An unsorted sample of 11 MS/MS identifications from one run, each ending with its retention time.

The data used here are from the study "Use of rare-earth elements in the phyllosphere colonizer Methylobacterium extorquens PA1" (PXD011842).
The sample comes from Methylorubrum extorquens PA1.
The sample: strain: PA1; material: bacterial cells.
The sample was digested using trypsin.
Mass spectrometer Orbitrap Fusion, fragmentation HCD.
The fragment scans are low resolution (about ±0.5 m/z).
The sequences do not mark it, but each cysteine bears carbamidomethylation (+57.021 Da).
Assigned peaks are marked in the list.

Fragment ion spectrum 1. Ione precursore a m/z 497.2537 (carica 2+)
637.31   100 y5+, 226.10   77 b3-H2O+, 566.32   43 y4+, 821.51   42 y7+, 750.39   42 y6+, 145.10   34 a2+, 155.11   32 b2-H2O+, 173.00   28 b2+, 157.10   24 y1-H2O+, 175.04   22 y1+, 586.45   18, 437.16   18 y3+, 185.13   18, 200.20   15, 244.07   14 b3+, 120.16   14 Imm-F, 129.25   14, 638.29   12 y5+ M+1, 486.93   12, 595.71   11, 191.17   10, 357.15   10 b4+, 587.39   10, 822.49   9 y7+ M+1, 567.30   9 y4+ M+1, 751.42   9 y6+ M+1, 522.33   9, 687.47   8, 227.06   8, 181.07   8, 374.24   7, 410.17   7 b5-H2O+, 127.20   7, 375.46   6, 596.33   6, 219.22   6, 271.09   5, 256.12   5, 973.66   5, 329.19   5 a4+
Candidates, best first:
- ATALAEFDR - 99%
tR = 42.1 min

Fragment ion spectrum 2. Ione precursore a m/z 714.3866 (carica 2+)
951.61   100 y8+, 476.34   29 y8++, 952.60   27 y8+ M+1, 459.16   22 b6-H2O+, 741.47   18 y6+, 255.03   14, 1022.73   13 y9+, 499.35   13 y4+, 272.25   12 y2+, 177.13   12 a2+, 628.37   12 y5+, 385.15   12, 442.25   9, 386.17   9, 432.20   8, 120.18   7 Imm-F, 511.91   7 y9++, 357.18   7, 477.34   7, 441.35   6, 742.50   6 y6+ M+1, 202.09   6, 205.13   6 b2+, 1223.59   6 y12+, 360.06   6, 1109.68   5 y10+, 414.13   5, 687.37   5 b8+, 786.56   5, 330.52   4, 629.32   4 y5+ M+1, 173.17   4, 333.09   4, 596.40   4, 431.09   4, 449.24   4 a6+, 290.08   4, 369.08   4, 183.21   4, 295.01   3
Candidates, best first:
- GFGGSAPILEINPR - 99%
tR = 67.4 min

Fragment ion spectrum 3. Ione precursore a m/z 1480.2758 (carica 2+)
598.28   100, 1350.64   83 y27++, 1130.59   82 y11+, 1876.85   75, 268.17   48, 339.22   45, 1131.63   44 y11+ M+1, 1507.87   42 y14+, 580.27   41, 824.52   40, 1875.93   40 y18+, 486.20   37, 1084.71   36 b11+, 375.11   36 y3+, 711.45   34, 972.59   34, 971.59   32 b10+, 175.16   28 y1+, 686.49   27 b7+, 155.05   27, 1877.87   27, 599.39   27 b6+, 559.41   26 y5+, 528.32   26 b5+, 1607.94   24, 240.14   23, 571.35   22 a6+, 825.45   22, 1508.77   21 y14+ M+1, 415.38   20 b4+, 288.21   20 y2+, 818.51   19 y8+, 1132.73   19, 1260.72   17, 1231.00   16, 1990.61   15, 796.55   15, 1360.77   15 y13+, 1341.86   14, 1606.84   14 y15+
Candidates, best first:
- FLPGIASGDILPTAVFTEPNTGSDLASLR - 99%
tR = 106.0 min

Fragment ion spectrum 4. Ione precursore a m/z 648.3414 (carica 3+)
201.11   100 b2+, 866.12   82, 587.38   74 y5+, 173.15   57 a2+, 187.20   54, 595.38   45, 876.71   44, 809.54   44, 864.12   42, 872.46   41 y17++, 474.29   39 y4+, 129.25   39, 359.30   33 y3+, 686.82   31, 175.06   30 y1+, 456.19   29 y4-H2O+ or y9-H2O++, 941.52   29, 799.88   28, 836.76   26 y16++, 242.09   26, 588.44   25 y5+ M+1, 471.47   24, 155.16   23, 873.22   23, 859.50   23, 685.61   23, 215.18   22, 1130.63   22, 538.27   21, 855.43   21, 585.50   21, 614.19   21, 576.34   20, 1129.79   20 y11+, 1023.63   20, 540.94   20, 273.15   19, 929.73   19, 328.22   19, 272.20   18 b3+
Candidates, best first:
- AEAGEDLKAEAGTLLDLAR - 99%
tR = 78.0 min

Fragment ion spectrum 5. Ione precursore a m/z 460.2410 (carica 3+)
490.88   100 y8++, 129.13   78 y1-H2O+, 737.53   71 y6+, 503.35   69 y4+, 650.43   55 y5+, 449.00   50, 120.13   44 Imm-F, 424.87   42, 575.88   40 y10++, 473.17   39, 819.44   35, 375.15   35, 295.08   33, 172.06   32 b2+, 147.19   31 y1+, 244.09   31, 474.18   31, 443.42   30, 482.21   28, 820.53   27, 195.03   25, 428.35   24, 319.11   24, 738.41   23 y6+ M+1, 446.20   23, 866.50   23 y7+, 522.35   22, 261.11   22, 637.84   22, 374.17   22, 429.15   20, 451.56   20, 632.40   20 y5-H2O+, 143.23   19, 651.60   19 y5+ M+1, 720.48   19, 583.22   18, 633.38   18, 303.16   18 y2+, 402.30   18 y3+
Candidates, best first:
- NGGGLNESFTVRK - 99%
tR = 29.0 min

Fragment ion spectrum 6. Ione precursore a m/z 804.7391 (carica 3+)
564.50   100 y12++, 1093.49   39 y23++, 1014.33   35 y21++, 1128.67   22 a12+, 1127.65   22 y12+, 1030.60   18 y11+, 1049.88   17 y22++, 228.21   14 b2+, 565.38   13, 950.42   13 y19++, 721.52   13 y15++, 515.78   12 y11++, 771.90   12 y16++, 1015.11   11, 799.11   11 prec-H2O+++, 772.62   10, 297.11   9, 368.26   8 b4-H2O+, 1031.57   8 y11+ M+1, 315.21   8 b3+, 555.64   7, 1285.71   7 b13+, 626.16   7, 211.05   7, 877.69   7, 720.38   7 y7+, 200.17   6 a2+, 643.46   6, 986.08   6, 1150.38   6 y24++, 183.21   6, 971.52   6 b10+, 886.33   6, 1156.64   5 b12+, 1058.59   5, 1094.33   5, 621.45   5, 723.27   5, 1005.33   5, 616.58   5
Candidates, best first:
- LNSAGAEQVTGKEPPGGVTSSNSPK - 99%
tR = 31.3 min

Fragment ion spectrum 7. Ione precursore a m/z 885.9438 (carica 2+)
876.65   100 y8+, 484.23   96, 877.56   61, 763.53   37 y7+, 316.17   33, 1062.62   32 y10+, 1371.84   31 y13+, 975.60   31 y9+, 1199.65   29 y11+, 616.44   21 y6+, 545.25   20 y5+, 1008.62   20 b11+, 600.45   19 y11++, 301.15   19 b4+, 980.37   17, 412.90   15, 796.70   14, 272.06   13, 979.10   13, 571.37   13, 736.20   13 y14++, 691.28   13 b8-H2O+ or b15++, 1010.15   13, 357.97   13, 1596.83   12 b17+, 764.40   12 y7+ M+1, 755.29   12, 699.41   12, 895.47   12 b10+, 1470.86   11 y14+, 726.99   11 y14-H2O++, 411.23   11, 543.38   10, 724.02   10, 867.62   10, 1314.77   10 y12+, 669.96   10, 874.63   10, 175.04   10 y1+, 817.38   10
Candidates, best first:
- GGSVVGDHSVIFAGPSER - 99%
tR = 47.9 min

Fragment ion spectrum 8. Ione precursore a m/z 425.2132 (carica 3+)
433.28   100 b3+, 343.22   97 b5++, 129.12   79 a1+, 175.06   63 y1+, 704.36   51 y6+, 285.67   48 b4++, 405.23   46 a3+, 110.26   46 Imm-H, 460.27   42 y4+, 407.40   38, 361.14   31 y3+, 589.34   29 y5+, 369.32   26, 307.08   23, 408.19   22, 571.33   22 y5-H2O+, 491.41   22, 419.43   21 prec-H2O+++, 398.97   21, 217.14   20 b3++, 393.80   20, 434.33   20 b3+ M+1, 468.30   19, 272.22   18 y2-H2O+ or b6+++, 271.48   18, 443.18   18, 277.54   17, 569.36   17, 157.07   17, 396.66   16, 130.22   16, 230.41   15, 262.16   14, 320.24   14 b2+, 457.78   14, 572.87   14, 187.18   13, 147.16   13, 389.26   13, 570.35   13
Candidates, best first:
- RYLHDEVADR - 99%
tR = 13.0 min

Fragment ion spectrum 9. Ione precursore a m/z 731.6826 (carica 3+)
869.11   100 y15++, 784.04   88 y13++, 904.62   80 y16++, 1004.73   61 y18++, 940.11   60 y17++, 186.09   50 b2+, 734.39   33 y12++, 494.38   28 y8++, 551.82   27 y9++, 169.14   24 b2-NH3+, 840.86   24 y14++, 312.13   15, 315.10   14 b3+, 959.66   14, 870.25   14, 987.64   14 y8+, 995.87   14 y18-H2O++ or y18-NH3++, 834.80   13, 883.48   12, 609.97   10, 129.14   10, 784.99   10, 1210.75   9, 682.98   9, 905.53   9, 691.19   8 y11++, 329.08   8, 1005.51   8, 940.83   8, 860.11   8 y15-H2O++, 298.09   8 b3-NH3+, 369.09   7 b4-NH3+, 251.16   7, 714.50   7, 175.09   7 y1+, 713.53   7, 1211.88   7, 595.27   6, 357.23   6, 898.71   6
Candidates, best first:
- GQEAAGIVSYDDGVFHSERR - 99%
tR = 46.5 min

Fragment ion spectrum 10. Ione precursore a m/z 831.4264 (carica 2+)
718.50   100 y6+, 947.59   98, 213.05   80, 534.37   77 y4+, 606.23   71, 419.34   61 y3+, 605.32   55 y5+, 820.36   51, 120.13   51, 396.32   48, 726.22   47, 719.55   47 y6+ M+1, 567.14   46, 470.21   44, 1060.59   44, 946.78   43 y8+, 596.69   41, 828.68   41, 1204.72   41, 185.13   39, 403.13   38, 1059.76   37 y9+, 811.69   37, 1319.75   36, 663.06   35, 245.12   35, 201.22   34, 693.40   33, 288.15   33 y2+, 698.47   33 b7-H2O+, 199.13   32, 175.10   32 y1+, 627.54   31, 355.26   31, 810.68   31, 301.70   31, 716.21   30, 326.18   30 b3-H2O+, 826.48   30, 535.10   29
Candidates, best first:
- ETIDGSLDIIADMLR - 99%
tR = 107.2 min

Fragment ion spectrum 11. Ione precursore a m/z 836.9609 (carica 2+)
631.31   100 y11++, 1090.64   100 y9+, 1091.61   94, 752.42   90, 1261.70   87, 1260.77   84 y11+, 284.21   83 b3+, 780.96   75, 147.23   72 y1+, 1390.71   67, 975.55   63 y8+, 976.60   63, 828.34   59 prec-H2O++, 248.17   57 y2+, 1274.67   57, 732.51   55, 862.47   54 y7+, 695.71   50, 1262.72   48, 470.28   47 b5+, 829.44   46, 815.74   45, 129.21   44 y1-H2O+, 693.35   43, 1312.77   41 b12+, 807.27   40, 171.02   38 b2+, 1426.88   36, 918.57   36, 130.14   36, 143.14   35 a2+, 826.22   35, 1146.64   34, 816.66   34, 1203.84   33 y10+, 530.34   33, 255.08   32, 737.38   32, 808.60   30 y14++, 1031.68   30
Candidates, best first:
- GLIEGIDLTERDLTK - 99%
tR = 68.6 min